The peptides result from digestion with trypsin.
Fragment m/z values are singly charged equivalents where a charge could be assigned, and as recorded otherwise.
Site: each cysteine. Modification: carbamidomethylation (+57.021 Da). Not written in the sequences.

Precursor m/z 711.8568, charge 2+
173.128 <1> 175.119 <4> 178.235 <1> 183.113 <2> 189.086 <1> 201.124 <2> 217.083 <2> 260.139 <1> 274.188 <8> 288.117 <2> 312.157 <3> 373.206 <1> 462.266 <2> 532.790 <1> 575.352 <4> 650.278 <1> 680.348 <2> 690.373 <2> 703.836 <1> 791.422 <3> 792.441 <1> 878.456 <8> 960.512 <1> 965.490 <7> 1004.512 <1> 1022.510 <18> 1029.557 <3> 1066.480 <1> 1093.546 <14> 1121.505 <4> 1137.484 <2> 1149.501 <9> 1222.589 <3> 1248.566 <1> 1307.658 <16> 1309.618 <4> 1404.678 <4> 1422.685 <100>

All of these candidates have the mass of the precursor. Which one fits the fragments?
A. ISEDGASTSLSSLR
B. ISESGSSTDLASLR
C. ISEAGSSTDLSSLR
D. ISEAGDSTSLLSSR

It is C, ISEAGSSTDLSSLR.

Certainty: secure
Peak annotations: y1 = 175.119, y4 = 462.266, y5 = 575.352, y6 = 690.373, y7 = 791.422, y8 = 878.456, y9 = 965.490, y10 = 1022.510, y11 = 1093.546, y12 = 1222.589, y13 = 1309.618, b2 = 201.124, b2-H2O = 183.113, b3-H2O = 312.157, a2 = 173.128, internal SEA = 288.117